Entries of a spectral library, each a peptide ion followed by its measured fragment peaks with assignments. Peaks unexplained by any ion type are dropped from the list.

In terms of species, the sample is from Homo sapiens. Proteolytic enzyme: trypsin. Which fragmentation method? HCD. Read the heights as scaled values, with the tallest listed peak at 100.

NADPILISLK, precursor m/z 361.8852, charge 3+
129.103 11 y1-H2O
130.087 9 y1-NH3
147.113 24 y1
158.093 5 a2
169.061 5 b2-NH3
173.129 7 internal IS-CO
174.119 2 y3 2+
183.149 17 internal PI-CO
185.092 3 internal DP-CO
186.088 25 b2
187.072 1 internal AD
199.181 10 internal IL-CO
201.124 7 internal IS
211.144 9 internal PI
213.087 6 internal DP
227.175 6 internal IL
230.660 8 y4 2+
242.185 3 y2-H2O
260.197 18 y2
283.104 12 b3-H2O
287.202 7 y5 2+
296.197 9 internal LIS-H2O
301.115 20 b3
314.208 7 internal LIS
324.228 5 internal PIL
326.171 7 internal DPI
329.218 3 y3-H2O
347.229 78 y3
380.157 1 b4-H2O
381.141 3 b4-NH3
392.271 10 y7 2+
398.168 48 b4
439.257 1 internal DPIL
442.303 6 y4-H2O
449.783 1 y8 2+
460.314 100 y4
483.257 8 a5
493.241 1 b5-H2O
494.225 4 b5-NH3
511.252 38 b5
573.398 86 y5
596.339 1 a6
607.306 2 b6-NH3
624.336 16 b6
686.483 4 y6
783.534 3 y7
Estimated confidence: confident